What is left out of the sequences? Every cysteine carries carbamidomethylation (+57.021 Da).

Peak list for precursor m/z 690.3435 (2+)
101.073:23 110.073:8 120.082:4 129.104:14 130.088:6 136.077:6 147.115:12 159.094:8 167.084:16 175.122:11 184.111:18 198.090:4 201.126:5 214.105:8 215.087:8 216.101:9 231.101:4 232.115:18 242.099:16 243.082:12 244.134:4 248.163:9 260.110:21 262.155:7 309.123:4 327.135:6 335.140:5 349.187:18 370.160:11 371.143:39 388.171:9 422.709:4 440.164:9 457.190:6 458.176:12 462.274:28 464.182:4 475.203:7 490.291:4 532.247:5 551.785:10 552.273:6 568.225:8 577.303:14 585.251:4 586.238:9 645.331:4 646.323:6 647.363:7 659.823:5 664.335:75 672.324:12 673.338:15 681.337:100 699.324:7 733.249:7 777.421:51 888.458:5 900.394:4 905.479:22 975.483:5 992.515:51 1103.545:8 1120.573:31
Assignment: QMQSQISDLSSR, near certain, 99%
Modified residues: none | Molecular formula: C54H94N18O22S | Theoretical neutral mass: 1378.6511 Da | Precursor mass error: +15.5 ppm | Share of listed intensity explained: 75% | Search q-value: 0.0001
Fragment assignments:
101.073: a1+
175.122: y1+
198.090: internal QS-H2O
201.126: internal IS
216.101: internal QS
232.115: a2+
242.099: b2-H2O+
243.082: b2-NH3+
260.110: b2+
262.155: y2+
349.187: y3+
370.160: b3-H2O+
371.143: b3-NH3+
388.171: b3+
457.190: b4-H2O+
458.176: b4-NH3+
462.274: y4+
475.203: b4+
551.785: y10-H2O++
552.273: y10-NH3++
577.303: y5+
585.251: b5-H2O+
586.238: b5-NH3+
646.323: y6-H2O+
664.335: y6+
681.337: prec-H2O++
699.324: b6-NH3+
777.421: y7+
888.458: y8-NH3+
900.394: b8-H2O+
905.479: y8+
975.483: y9-NH3+
992.515: y9+
1103.545: y10-NH3+
1120.573: y10+

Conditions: Digestion protease: trypsin. Run on Q Exactive HF-X, fragmented with HCD.